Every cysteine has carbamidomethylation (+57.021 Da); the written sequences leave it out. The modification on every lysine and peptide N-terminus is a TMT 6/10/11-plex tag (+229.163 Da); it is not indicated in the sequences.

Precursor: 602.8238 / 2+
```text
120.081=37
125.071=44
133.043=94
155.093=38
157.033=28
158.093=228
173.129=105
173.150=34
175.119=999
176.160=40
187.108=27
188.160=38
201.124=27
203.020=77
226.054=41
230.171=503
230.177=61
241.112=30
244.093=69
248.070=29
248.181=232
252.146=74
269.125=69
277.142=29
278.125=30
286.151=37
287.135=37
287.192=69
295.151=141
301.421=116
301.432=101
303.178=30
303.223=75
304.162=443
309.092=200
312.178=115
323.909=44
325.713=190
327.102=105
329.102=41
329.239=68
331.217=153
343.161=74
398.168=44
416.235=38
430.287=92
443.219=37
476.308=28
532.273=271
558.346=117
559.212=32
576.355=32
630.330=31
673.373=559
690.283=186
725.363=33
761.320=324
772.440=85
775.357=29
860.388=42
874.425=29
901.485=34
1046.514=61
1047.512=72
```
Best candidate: TVQDVEER
Probability: 99%
Chemical formula: C47[13C]4H86N13[15N]O19
Share of listed intensity explained: 53%
Source protein: Son of sevenless homolog 2 (Sos2, Q02384)
Location: 66-73
What each peak is: 158.093 y(1)-NH3, 175.119 y(1), 230.171 whole tag, 244.093 QD internal, 286.151 y(2)-H2O, 287.135 y(2)-NH3, 303.223 a(1), 304.162 y(2), 331.217 b(1), 343.161 VQD internal, 430.287 b(2), 532.273 y(4), 558.346 b(3), 673.373 b(4), 772.440 b(5), 775.357 y(6), 874.425 y(7), 901.485 b(6)

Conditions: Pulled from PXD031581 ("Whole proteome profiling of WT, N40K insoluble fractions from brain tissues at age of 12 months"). The sample derives from Mus musculus. Conditions of this sample: run type: fraction series; material: hippocampus; time: 12 months of age; extract: RIPA-insoluble fraction (8 M urea, 2% SDS); tmt mix: wild type and N40K transgenic; fraction: 15. The peptides result from digestion with trypsin. Fragmentation was carried out by HCD, with Q Exactive HF as the instrument.